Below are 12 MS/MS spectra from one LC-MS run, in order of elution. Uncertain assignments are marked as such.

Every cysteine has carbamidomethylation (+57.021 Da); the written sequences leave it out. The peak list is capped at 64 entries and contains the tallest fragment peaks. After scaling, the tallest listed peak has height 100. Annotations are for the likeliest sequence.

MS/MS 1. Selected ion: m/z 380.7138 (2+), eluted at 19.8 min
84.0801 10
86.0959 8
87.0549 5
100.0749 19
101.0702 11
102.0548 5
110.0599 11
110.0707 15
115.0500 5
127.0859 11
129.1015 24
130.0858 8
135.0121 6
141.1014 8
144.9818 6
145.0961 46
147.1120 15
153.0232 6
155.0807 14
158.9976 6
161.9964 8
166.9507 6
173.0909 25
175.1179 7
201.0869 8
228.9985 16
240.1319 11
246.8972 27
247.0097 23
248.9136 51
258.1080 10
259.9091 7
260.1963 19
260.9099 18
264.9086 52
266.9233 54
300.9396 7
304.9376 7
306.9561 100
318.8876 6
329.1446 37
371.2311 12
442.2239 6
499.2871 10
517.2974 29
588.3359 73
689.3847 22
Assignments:
  147.11 y_1
  260.20 y_2
  517.30 y_4
  588.34 y_5
  689.38 y_6
  173.09 b_2
  129.10 y_1-H2O
  130.09 y_1-NH3
  371.23 y_3-NH3
  499.29 y_4-H2O
  155.08 b_2-H2O
  145.10 a_2
  329.14 internal AEQ
  84.08 K-NH3 immonium
  86.10 L/I immonium
  101.07 Q immonium
  102.05 E immonium
ID: ATAEQLK (fairly high)
Bonds covered: 5 of 6

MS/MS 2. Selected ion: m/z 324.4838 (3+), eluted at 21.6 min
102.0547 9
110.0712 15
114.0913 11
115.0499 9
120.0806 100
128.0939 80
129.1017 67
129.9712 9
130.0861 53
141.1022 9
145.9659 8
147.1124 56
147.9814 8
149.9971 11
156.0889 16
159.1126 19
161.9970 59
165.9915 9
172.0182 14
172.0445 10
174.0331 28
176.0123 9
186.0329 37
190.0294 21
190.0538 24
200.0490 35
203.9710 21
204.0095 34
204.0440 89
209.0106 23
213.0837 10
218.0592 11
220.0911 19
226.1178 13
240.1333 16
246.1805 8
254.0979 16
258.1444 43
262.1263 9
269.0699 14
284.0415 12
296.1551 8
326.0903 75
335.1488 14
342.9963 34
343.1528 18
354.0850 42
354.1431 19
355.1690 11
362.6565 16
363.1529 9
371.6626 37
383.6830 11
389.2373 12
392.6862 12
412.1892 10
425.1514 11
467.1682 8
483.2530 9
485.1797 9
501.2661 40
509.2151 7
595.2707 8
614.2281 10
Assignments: none
ID: unknown

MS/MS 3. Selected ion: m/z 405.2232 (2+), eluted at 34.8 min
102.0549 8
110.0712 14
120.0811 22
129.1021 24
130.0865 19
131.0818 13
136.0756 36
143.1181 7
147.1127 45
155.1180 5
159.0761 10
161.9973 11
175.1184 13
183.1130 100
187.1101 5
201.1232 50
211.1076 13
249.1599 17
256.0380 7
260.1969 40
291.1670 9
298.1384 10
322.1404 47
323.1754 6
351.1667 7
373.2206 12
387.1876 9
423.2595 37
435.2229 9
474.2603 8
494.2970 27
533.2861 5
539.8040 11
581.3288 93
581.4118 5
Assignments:
  147.11 y_1
  260.20 y_2
  423.26 y_3
  494.30 y_4
  581.33 y_5
  291.17 y_5++
  387.19 b_4
  129.10 y_1-H2O
  130.09 y_1-NH3
  211.11 b_2-H2O
  298.14 b_3-H2O
  102.05 a_1
  201.12 a_2
  131.08 internal SA-CO
  159.08 internal SA
  322.14 internal SAY
  435.22 internal SAYI
  136.08 Y immonium
ID: EVSAYIK (fairly high)
Bonds covered: 5 of 6

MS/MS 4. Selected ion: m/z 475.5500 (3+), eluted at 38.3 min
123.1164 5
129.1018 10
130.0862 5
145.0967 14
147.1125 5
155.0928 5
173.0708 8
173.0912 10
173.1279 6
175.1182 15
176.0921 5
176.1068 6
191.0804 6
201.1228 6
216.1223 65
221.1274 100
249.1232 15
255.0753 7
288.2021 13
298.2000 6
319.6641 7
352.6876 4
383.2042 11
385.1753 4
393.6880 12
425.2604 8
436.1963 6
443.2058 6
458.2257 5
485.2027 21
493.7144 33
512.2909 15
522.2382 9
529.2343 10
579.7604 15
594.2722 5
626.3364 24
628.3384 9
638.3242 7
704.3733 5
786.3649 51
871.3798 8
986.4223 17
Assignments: none
ID: unassigned

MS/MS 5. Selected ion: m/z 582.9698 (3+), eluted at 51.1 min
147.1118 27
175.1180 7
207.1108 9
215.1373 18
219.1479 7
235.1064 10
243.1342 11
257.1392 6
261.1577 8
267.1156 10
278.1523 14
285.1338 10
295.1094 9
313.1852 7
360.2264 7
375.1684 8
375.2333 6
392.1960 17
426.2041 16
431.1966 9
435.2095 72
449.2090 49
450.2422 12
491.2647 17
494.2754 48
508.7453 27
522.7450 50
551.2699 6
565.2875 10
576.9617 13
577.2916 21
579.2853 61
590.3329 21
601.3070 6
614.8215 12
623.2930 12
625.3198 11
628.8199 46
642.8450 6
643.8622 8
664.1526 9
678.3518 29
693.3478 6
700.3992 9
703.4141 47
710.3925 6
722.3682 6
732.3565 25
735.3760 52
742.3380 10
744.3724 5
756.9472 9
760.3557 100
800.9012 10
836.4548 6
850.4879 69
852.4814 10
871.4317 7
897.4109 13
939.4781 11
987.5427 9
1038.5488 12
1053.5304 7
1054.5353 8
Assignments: none
ID: no reliable match
Some peaks fit a peptide that may have been co-isolated: FREWHHFLVVNMK, 3+, precursor 581.64. Ions: y_1 147.11, y_2 278.15, y_3 392.20, y_4 491.26, y_5 590.33, y_6 703.41, y_7 850.49, y_8 987.54

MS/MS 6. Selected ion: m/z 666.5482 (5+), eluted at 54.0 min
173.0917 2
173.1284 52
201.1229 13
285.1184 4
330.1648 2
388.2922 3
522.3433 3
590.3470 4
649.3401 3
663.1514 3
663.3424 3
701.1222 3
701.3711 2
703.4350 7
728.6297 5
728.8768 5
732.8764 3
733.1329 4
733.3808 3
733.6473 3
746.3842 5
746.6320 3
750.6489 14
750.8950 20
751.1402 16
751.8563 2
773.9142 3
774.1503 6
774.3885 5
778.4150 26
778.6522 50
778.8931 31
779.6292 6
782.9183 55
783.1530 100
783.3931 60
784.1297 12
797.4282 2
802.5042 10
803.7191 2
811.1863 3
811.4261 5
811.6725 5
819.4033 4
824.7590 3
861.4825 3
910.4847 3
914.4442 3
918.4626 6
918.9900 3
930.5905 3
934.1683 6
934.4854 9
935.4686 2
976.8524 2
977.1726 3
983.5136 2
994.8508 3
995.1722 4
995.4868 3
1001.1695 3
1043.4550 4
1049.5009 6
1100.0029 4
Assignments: none
ID: unknown

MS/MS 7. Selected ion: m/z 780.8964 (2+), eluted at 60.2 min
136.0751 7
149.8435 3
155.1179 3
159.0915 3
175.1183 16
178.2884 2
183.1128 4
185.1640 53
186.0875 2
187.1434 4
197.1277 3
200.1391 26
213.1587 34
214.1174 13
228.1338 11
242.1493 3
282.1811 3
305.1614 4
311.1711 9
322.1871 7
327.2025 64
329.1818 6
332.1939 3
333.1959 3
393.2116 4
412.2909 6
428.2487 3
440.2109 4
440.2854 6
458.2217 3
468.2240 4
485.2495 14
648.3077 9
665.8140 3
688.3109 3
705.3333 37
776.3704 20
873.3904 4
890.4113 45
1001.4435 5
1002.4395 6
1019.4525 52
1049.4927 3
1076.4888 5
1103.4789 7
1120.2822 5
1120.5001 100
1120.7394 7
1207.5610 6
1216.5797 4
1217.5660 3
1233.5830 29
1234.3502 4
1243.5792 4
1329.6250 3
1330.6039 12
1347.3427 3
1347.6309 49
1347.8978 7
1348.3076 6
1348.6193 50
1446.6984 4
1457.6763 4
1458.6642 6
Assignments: none
ID: unassigned
Some peaks fit a peptide that may have been co-isolated: IVNLTENAGYYFR, 2+, precursor 780.40. Ions: y_1 175.12, b_2 213.16, y_2 322.19, b_3 327.20, b_4 440.29, y_3 485.25, y_5 705.33, y_6 776.37, y_7 890.41, y_8 1019.45, y_9 1120.50, y_10 1233.58, y_11 1347.63, y_12 1446.70

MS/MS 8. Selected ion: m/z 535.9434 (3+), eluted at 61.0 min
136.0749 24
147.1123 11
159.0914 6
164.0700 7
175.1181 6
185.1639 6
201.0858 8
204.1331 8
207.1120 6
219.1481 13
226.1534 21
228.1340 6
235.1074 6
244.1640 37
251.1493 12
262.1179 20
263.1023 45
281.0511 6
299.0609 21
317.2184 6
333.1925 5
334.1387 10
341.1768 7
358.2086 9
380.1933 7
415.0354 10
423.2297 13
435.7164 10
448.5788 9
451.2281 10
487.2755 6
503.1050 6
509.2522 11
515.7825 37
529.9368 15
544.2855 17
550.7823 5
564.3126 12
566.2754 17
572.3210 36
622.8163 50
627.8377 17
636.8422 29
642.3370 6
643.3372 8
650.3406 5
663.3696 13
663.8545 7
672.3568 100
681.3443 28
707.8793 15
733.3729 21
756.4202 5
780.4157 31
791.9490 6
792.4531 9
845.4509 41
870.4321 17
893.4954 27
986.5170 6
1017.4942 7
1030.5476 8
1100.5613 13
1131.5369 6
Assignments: none
ID: no peptide assigned
Some peaks fit a peptide that may have been co-isolated: GGFVLNFHADTELGK, 3+, precursor 535.61. Ions: y_1 147.11, y_2 204.13, b_3 262.12, y_3 317.22, y_7 733.37, y_8 870.43, y_9 1017.49, y_10 1131.54

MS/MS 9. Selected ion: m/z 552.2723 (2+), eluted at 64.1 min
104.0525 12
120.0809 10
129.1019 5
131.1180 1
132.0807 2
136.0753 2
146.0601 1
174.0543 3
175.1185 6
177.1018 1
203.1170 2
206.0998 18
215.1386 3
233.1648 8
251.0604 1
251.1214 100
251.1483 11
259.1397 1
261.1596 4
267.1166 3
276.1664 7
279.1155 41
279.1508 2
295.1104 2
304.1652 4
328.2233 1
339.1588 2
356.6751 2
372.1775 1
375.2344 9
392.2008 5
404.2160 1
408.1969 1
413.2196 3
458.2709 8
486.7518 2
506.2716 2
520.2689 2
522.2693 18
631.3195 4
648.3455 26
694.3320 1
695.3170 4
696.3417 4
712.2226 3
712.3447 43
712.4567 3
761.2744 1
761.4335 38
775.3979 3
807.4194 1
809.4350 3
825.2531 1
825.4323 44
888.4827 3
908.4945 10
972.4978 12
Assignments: none
ID: unknown

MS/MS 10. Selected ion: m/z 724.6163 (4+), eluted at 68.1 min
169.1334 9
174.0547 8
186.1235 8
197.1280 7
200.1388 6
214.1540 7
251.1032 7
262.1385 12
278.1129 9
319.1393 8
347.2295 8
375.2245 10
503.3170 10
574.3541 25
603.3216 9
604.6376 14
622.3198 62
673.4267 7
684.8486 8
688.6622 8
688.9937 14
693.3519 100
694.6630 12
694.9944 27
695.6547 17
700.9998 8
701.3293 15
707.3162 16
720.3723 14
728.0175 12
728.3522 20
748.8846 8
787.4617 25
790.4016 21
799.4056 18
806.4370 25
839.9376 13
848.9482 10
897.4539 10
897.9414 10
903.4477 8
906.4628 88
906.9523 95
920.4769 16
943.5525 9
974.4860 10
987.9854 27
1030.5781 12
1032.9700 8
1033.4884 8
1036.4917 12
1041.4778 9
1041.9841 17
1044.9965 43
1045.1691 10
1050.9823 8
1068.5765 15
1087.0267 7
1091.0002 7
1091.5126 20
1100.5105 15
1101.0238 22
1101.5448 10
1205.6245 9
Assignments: none
ID: no confident match

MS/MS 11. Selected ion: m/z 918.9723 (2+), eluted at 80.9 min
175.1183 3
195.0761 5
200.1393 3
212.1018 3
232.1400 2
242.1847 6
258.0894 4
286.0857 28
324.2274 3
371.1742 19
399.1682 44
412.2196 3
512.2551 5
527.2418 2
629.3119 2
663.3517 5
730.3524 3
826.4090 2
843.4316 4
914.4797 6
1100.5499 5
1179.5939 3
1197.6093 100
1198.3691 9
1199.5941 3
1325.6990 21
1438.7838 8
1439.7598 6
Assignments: none
ID: no reliable match

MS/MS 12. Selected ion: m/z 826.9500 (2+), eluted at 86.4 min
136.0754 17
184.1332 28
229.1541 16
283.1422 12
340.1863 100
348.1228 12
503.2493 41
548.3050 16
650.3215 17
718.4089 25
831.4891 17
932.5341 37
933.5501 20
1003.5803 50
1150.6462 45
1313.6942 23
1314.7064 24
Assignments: none
ID: unidentified

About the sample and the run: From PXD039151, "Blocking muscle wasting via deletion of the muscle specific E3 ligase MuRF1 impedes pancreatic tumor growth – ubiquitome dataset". Source organism: Mus musculus. The sample: material: tibialis anterior muscle (pooled); extract: diGly (K-ε-GG) ubiquitin remnant peptide enrichment. Proteins were cut into peptides with trypsin. The measurements used Orbitrap Fusion Lumos as the mass spectrometer and HCD for fragmentation.